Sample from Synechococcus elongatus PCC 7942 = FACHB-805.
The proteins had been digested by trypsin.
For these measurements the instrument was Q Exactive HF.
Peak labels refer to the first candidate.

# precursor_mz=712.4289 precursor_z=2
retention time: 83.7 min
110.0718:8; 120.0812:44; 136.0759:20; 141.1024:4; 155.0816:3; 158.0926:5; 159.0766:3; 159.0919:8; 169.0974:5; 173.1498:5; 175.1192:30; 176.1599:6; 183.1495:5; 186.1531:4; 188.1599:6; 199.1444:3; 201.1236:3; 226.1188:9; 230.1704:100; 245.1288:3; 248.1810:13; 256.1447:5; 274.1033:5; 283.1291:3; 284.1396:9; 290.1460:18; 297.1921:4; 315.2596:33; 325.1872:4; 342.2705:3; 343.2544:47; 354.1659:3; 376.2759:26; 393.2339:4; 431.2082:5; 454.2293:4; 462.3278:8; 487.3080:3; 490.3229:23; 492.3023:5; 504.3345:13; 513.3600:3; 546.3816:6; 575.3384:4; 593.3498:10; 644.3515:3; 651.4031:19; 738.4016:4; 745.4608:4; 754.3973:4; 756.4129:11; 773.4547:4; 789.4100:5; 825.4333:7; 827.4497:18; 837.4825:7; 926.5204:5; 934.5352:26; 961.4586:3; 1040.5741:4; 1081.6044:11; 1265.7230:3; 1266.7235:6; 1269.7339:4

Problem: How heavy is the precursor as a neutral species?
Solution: (m/z − 1.00728) × 2 = 1422.843 Da.

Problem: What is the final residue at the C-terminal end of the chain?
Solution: K, lysine.

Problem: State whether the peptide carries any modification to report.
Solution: Yes, report a TMT 6/10/11-plex tag on the N-terminus and a TMT 6/10/11-plex tag on K7.

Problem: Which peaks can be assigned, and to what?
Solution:
mz,ion
376.28,y(1) +K[TMT6plex]
504.33,y(2) +Q
651.40,y(3) +F
837.48,y(4) +W
934.54,y(5) +P
1081.60,y(6) +F
343.25,b(1) +[TMT6plex]-I
490.32,b(2) +F
773.45,b(4) +PW
487.31,y(2)-NH3
315.26,a(1)
462.33,a(2)
745.46,a(4)
431.21,internal FPW
120.08,imm. F
159.09,imm. W
230.17,intact tag

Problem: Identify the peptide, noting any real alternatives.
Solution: [TMT6plex]-IFPWFQK[TMT6plex] [almost certain, 99%]
Likely co-fragmented peptide: [TMT6plex]-YVTYAVFTGDASILDDR [z=3] - y(1) 175.12, y(2) 290.15, b(2) 492.30, b(3) 593.35, b(4) 756.41, y(7) 789.41, b(5) 827.45, b(6) 926.52, y(9) 961.46